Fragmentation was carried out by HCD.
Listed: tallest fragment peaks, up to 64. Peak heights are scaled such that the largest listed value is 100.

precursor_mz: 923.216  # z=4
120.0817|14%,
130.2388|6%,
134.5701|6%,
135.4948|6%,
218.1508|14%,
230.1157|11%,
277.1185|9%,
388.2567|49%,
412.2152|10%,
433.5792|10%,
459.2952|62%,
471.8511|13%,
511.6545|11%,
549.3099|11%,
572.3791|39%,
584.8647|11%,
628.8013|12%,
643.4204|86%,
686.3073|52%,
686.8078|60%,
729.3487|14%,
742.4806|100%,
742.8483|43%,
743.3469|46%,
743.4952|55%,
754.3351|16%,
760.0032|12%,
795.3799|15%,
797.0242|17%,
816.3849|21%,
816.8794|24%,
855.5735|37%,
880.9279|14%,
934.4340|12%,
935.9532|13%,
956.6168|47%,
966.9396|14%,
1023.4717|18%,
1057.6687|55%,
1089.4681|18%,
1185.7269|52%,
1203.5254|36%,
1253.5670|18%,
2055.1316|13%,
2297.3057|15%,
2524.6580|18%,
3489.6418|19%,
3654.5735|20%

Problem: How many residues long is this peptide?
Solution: Residues: 34.

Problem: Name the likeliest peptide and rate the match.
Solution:
  GM[+15.9949]KPHDIFEANDLFENGNMTQVQTTLVALAGLAK (99%)

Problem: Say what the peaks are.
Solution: 218.15 y2, 388.26 y4, 459.30 y5, 572.38 y6, 643.42 y7, 742.48 y8, 855.57 y9, 956.62 y10, 1057.67 y11, 1185.73 y12, 795.38 b7, 628.80 b11(2+), 686.31 b12(2+), 742.85 b13(2+), 816.38 b14(2+), 1023.47 b18(2+), 760.00 b20(3+), 1203.53 b21(2+), 230.12 int TQ, 277.12 int FE, 120.08 F immonium, 686.81 b12(2+) M+1, 743.35 b13(2+) M+1, 816.88 b14(2+) M+1

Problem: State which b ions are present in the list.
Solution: b7, b11, b12, b13, b14, b18, b20 and b21.